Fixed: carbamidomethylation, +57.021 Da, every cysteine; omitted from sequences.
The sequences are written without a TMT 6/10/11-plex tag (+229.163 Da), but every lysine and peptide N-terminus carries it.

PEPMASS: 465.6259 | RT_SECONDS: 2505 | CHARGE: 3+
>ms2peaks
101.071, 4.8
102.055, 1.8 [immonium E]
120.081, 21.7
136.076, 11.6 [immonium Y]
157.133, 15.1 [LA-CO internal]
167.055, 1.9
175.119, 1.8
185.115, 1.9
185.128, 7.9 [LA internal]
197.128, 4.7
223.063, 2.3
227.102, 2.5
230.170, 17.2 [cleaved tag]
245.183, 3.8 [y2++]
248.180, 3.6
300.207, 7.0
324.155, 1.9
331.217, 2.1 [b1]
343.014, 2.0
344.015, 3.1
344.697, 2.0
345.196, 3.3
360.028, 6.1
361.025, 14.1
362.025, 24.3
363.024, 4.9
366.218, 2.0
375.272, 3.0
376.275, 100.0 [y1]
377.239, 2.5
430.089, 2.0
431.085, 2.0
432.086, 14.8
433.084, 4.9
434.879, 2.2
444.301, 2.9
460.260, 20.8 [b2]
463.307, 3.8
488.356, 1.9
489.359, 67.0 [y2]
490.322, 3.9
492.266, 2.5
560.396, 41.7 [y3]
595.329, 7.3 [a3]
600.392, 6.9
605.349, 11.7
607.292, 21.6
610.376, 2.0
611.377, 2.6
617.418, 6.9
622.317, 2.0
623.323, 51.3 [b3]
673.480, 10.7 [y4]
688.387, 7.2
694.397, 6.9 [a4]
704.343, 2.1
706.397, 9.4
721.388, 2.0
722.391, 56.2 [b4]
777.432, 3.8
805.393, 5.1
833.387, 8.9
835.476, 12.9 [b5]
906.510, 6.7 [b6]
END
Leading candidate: TEYVLAIK - 99%
Modified residues: only the fixed ones
Molecular formula: C60[13C]8H113N11[15N]2O17
Monoisotopic mass: 1393.8586 Da
Error: -2.0 ppm
Backbone bonds with an ion: 7 of 7
Protein match: Aspartate--tRNA(Asp/Asn) ligase (aspS, A0A6P1ZJT6)
Residues the ladder does not order: none

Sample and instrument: Source organism: Oceanidesulfovibrio marinus. Protein digestion was performed with trypsin. The mass spectrometer used was Q Exactive Plus, with HCD as the fragmentation method.